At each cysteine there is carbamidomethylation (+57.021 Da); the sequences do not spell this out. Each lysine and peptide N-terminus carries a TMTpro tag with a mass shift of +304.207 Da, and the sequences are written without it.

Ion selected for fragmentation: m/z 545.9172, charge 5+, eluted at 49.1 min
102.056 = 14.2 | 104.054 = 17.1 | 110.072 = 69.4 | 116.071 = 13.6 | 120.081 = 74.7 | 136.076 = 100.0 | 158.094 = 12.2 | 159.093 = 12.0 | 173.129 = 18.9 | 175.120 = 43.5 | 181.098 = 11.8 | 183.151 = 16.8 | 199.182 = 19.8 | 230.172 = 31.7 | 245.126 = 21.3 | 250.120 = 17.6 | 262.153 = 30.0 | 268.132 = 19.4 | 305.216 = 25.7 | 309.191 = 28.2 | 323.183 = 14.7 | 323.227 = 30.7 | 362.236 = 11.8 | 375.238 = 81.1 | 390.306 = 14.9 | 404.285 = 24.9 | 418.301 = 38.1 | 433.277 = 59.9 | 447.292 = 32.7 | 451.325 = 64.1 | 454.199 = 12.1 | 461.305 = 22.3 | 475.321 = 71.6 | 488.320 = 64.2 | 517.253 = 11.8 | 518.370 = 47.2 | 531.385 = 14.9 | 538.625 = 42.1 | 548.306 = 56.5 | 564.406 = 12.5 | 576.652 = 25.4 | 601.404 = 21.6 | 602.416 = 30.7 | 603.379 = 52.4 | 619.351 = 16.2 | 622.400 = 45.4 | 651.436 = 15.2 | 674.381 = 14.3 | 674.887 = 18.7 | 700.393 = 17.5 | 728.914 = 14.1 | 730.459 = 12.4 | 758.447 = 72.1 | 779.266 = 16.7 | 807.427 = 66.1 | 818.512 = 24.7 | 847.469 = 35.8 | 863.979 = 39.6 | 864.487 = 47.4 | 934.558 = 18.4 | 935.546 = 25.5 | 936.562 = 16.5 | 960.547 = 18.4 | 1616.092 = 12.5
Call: QWLDLHLHHEIPTSLLILSR - 99%
Mods: only the fixed ones
Explained intensity: 42%
Bond coverage: 13 of 19
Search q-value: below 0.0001
Source protein: Mitochondrial proton/calcium exchanger protein (Letm1, Q9Z2I0)
Organism: Mus musculus
Neutral mass: 2724.550 Da
Order taken from the database: L3-D4, H6-L7, H9-E10, P12-L15
What each peak is:
102.056 imm. E
110.072 imm. H
158.094 y1-NH3+
159.093 imm. W
175.120 y1+
245.126 y2-NH3+
262.153 y2+
305.216 cleaved tag
375.238 y3+
433.277 b1+
488.320 y4+
517.253 LHHE internal
538.625 b10+++
601.404 y5+
619.351 b2+
674.381 b8++
674.887 b8++ iso1
758.447 y13++
807.427 b10++
847.469 b4+
863.979 b11++
864.487 b11++ iso1
960.547 b5+

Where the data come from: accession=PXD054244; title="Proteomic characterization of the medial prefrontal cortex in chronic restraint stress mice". organism=Mus musculus. Sample details: material: medial prefrontal cortex. Protein digestion was performed with trypsin. Instrument for these spectra: Orbitrap Fusion Lumos.